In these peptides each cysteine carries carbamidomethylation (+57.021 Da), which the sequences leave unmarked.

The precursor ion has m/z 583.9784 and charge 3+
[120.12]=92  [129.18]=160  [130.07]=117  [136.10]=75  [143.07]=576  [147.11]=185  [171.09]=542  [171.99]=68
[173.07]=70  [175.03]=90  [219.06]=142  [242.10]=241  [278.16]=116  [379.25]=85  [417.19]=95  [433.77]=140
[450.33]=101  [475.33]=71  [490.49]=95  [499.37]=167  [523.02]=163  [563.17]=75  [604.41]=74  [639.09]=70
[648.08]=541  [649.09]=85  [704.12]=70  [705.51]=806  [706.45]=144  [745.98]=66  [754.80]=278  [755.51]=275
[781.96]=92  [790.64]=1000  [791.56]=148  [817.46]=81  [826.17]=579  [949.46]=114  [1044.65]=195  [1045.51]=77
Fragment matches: y1 147.11; y2 278.16; y3 379.25; y4 450.33; y5 563.17; y9 1044.65; y9^2+ 523.02; y10^2+ 604.41; y11^2+ 648.08; y12^2+ 705.51; y13^2+ 754.80; y14^2+ 790.64; y15^2+ 826.17; b2 171.09; b3 242.10; y1-18 129.18; y11-18^2+ 639.09; y13-18^2+ 745.98; a2 143.07; imm(Y) 136.10; y9 isotope 1045.51
Proposed sequence: VAAVDSYPDRLLATMK (confidence 99%)
Formula: C77H128N20O24S
Calculated monoisotopic mass: 1748.9131 Da
Precursor mass error: +0.2 ppm
Explained intensity: 74%
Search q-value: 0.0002
Measured neutral mass: 1748.913 Da

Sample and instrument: Organisms in this study: Rhizobium sp. Leaf68 and Sphingomonas sp. Leaf257. Peptides were generated by digestion with trypsin. The fragmentation method was HCD, and the measurements were made on Orbitrap Fusion. Fragment tolerance: 0.5 m/z.